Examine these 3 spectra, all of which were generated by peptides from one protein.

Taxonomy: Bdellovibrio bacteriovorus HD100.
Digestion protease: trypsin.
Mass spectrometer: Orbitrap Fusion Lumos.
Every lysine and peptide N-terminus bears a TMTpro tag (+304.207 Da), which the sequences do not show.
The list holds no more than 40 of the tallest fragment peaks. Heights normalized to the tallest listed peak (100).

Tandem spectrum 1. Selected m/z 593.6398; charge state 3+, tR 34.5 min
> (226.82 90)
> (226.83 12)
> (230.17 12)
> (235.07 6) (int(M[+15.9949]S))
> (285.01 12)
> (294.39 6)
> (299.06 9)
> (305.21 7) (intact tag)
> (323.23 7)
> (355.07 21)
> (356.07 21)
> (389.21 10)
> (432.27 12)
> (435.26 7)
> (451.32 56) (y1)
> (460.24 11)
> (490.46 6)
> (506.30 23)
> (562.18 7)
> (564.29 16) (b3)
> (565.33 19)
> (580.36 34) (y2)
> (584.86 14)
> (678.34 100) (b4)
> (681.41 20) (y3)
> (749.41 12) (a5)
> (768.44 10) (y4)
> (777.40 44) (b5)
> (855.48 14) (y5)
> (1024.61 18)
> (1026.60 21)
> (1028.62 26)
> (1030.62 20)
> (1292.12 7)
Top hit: SGDNVM[+15.9949]SSTEK - 0.99

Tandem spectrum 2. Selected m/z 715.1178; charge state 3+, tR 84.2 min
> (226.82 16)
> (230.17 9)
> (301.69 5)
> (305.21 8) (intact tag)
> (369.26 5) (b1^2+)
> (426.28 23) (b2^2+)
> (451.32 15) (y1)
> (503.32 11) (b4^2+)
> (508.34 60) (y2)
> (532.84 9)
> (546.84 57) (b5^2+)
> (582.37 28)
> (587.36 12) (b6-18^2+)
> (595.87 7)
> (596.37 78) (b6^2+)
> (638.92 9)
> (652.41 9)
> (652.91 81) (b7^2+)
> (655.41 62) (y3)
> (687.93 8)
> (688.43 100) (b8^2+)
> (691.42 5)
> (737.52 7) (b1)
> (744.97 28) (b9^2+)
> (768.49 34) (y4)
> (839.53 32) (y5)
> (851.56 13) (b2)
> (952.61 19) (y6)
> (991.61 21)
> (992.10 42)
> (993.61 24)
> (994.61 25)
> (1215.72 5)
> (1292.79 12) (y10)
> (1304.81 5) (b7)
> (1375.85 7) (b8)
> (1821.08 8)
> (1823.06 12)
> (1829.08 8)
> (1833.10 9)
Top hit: KNPGSVLALFGK - 0.99

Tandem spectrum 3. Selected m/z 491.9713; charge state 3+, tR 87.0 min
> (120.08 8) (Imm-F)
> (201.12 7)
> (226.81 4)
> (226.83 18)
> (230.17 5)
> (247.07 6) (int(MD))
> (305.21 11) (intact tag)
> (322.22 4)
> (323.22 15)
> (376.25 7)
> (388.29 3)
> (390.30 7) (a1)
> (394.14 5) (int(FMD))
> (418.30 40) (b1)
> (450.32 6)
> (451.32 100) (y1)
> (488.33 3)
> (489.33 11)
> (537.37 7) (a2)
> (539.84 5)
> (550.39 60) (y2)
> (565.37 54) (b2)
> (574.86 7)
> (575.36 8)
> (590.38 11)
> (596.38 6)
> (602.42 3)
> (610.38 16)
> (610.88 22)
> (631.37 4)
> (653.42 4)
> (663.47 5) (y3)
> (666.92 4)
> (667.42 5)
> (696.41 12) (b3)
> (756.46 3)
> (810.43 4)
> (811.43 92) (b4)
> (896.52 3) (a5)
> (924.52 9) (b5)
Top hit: LFMDIVK - 0.99

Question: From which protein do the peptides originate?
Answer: Uncharacterized protein (Bd3119, Q6MIN4).

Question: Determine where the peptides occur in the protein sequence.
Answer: SGDNVMSSTEK (2-12), LFMDIVK (61-67), KNPGSVLALFGK (329-340).

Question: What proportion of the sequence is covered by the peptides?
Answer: 5% of the sequence (30 out of 590 residues).